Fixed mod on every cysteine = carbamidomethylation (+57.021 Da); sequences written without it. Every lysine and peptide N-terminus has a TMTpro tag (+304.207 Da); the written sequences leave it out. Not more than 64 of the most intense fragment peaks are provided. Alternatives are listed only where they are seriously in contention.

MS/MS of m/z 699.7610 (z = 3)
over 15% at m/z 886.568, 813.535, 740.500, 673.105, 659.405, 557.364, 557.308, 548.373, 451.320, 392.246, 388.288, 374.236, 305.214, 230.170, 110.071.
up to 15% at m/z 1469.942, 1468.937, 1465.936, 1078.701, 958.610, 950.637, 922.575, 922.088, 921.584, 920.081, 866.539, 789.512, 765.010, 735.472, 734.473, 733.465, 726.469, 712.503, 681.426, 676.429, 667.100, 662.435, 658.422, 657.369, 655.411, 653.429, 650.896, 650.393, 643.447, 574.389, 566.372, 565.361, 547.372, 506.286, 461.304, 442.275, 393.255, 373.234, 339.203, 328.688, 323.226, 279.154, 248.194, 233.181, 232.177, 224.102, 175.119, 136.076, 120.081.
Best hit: S[Phospho]PPLKPIQPK (99%)
Mods: phosphorylation on S1
Calculated monoisotopic mass: 2096.2580 Da
Cleavages seen: 7 of 9
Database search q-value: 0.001
Source protein: Zinc finger protein 608 (ZNF608, Q9ULD9)
Measured neutral mass: 2096.261 Da
Residues whose order the peaks leave open: P3-K5
Peaks accounted for:
305.21 cleaved tag
339.20 internal PIQ
451.32 y1
548.37 y2
557.36 b5-H3PO4 2+
643.45 internal PLK
658.42 y3-H2O
659.41 y3-NH3
662.44 b7-H3PO4 2+
667.10 precursor-H3PO4 3+
676.43 y3
681.43 b4-H3PO4
726.47 b8-H3PO4 2+
740.50 internal PPLK
765.01 y8 2+
789.51 y4
813.54 y9 2+
886.57 y5
950.64 internal PPLKPI

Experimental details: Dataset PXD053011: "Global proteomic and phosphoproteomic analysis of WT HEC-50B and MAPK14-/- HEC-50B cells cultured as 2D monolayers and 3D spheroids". Organism(s): Homo sapiens. Sample conditions: strain: HEC-50B; material: cells; time: 12 days culture; extract: phosphopeptides (Fe-NTA enrichment); mixed conditions: wild type and MAPK14 knockout, 2D monolayer and 3D spheroid; fraction: 2. Protein cleavage by trypsin. Instrument: Orbitrap Exploris 480; fragmentation: HCD.